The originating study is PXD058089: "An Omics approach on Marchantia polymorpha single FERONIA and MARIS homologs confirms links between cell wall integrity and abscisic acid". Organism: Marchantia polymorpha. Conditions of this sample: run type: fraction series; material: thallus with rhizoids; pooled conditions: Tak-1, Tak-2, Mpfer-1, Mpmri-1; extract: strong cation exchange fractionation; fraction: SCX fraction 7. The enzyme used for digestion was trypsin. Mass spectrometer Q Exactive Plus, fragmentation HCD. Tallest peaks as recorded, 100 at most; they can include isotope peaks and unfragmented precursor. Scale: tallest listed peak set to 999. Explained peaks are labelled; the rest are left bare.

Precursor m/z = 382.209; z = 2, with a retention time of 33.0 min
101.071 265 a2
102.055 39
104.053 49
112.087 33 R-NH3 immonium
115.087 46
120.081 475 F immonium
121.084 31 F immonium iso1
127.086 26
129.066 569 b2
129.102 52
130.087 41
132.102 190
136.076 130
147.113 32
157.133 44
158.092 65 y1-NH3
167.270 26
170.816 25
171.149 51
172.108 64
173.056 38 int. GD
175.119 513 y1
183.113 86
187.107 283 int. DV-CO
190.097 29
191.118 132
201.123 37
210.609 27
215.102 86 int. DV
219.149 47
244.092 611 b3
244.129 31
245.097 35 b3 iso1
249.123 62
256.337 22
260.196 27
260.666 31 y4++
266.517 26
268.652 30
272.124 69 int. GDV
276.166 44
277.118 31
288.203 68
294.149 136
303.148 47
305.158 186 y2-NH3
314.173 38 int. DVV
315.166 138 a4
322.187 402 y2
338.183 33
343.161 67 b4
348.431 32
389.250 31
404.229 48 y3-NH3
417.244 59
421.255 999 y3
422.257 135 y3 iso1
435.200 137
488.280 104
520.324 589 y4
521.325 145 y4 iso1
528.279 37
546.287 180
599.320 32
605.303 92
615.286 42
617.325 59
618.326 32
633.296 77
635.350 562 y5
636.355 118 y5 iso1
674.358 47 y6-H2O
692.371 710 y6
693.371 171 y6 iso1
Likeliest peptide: AGDVVFR
Confidence in the match: very strong
Competing matches: none close
Modifications: none
Share of listed intensity explained: 74%
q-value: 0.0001
Protein's organism: Marchantia polymorpha